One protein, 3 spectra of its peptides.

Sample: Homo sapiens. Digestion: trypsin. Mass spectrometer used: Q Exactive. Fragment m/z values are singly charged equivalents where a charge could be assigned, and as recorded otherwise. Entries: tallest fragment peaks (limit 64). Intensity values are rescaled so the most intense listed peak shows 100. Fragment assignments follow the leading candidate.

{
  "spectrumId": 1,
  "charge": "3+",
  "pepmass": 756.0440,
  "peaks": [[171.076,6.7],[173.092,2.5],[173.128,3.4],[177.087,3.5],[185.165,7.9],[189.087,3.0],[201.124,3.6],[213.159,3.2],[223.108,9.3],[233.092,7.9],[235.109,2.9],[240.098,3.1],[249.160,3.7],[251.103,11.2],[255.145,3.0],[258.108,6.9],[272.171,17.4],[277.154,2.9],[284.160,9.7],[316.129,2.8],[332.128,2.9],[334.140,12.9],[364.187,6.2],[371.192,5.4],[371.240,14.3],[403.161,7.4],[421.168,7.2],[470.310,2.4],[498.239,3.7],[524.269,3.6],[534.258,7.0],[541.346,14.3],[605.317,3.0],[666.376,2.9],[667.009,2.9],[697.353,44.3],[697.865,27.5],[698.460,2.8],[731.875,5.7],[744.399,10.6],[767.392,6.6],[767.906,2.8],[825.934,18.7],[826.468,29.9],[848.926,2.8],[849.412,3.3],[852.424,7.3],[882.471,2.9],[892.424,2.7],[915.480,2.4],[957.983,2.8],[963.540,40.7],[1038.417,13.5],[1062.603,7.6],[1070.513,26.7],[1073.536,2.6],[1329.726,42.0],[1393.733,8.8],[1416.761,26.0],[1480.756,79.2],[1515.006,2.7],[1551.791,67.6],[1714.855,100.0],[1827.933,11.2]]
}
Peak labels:
- 272.171: y2
- 371.240: y3
- 470.310: y4
- 541.346: y5
- 826.468: y8
- 963.540: y9
- 1062.603: y10
- 605.317: y11^2
- 1393.733: y13
- 697.353: y13^2
- 1480.756: y14
- 1551.791: y15
- 1714.855: y16
- 1827.933: y17
- 957.983: y18^2
- 251.103: b2
- 255.145: y2-17
- 1329.726: y13-64
- 1416.761: y14-64
- 731.875: y14-18^2
- 767.392: y15-18^2
- 848.926: y16-18^2
- 849.412: y16-17^2
- 233.092: b2-18
- 334.140: b3-18
- 421.168: b4-18
- 534.258: b5-18
- 223.108: a2
- 171.076: int ST-18
- 173.128: int SL-28
- 189.087: int ST
- 201.124: int SL
- 235.109: int YA
- 249.160: int LY-28
- 277.154: int LY
- 332.128: int PSM(ox)
- 364.187: int SLY
Possible sequences: {"YSTSLYASPSM(ox)VHEGVAVVPR": "very strong, 99%"}

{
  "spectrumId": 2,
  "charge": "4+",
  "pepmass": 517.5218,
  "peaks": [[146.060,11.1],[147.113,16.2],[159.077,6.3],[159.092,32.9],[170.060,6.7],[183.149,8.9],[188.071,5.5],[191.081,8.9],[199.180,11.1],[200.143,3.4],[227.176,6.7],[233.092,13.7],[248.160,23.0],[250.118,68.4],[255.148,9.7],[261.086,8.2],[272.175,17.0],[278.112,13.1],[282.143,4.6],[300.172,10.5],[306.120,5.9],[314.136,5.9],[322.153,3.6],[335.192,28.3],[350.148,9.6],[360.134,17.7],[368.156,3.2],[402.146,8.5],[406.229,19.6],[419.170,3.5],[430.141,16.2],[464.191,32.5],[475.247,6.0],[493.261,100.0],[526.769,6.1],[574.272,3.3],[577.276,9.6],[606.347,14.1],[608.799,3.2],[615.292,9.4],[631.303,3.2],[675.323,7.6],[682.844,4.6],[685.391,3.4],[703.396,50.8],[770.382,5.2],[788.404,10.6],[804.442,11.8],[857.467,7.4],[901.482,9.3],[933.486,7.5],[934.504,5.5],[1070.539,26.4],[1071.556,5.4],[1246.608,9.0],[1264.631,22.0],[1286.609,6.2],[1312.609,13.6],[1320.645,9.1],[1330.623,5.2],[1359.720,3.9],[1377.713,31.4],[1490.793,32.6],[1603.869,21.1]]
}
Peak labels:
- 147.113: y1
- 248.160: y2
- 335.192: y3
- 406.229: y4
- 493.261: y5
- 606.347: y6
- 703.396: y7
- 804.442: y8
- 933.486: y9
- 1070.539: y10
- 1264.631: y12
- 1377.713: y13
- 1490.793: y14
- 1603.869: y15
- 278.112: b2
- 464.191: b3
- 577.276: b4
- 682.844: b11^2
- 159.092: y3-18^2
- 475.247: y5-18
- 685.391: y7-18
- 526.769: y10-18^2
- 261.086: b2-17
- 1246.608: b10-17
- 250.118: a2
- 159.077: int SA
- 199.180: int LL-28
- 227.176: int LL
- 272.175: int WL-28
- 300.172: int WL
- 322.153: int YW-28
- 350.148: int YW
- 368.156: int HET
Possible sequences: {"NYWLLIGHHETPLSASTK": "very strong, 99%"}

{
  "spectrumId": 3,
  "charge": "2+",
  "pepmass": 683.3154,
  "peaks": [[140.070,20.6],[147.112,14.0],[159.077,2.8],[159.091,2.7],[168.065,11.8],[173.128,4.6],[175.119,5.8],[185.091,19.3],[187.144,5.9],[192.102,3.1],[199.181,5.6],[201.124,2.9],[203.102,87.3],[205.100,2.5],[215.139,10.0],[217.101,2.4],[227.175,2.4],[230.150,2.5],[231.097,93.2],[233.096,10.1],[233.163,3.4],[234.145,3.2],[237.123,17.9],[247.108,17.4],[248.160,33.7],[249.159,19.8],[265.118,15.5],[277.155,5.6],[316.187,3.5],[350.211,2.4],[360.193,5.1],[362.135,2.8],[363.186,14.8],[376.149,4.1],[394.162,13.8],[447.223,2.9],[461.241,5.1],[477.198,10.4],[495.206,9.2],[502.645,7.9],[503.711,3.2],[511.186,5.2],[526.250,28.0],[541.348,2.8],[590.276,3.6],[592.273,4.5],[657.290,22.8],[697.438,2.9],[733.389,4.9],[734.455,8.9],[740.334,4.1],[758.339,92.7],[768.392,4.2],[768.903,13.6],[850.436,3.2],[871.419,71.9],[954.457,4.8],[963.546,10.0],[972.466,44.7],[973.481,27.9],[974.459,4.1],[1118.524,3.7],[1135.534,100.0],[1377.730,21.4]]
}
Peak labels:
- 147.112: y1
- 248.160: y2
- 363.186: y3
- 526.250: y4
- 657.290: y5
- 758.339: y6
- 871.419: y7
- 972.466: y8
- 1135.534: y9
- 231.097: b2
- 394.162: b3
- 495.206: b4
- 230.150: y2-18
- 740.334: y6-18
- 954.457: y8-18
- 376.149: b3-18
- 477.198: b4-18
- 590.276: b5-18
- 203.102: a2
- 187.144: int TI-28
- 205.100: int TM-28
- 215.139: int TI
- 233.096: int TM
- 237.123: int YT-28
- 247.108: int YT-18
- 265.118: int YT
- 316.187: int TIT
- 447.223: int TITM
- 511.186: int TMYD
Possible sequences: {"TEYTITMYDTK": "very strong, 99%"}

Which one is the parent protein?
Serine/threonine-protein kinase/endoribonuclease IRE1 (ERN1, O75460).

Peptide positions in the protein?
TEYTITMYDTK (159-169), YSTSLYASPSMVHEGVAVVPR (289-309), NYWLLIGHHETPLSASTK (357-374).

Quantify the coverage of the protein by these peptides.
Coverage 5% (50/977 residues).